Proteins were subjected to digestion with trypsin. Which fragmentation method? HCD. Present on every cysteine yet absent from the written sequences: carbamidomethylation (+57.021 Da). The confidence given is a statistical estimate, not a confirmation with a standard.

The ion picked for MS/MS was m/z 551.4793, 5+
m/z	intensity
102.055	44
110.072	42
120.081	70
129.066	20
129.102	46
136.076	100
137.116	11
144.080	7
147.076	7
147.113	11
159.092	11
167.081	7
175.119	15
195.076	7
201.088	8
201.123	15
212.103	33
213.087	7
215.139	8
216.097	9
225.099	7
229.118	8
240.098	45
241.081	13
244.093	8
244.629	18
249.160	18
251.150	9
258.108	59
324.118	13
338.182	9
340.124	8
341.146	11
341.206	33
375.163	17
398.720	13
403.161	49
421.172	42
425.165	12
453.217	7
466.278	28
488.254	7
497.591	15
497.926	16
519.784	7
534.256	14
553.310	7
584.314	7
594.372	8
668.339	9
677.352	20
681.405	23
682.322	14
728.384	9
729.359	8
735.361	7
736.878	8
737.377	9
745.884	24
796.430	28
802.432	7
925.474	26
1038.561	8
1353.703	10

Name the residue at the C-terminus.
The residue is lysine (K).

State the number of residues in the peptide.
A total of 22 residues.

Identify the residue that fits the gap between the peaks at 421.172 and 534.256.
The spacing comes out at 113.084. That corresponds to leucine or isoleucine (L/I), residue mass 113.084.

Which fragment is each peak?
147.11 y1 +K
466.28 y3 +YR
594.37 y4 +K
681.41 y5 +S
341.21 y5++
796.43 y6 +D
398.72 y6++
925.47 y7 +E
1038.56 y8 +L
519.78 y8++
1353.70 y11 +SDL
677.35 y11++
745.88 y12++ +H
497.59 y12+++
802.43 y13++ +L
584.31 y14+++ +F
258.11 b2 +EQ
421.17 b3 +Y
534.26 b4 +I
129.10 y1-H2O
736.88 y12-H2O++
737.38 y12-NH3++
240.10 b2-H2O
241.08 b2-NH3
403.16 b3-H2O
102.06 a1
201.12 int(DL-CO)
212.10 int(PN)
216.10 int(NE-CO)
225.10 int(HS)
229.12 int(DL)
244.09 int(NE)
251.15 int(LH)
338.18 int(LHS)
340.12 int(HSD)
341.15 int(PNE)
488.25 int(YIPN)
110.07 Imm-H
120.08 Imm-F
136.08 Imm-Y
497.93 y12+++ iso1

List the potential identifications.
- EQYIPNEEFLHSDLLEDSKYRK, probability 99%

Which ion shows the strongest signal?
mz=136.076; ion=Imm-Y; description=the immonium ion of tyrosine

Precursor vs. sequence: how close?
Theoretical m/z 551.4742; mass error +9.3 ppm.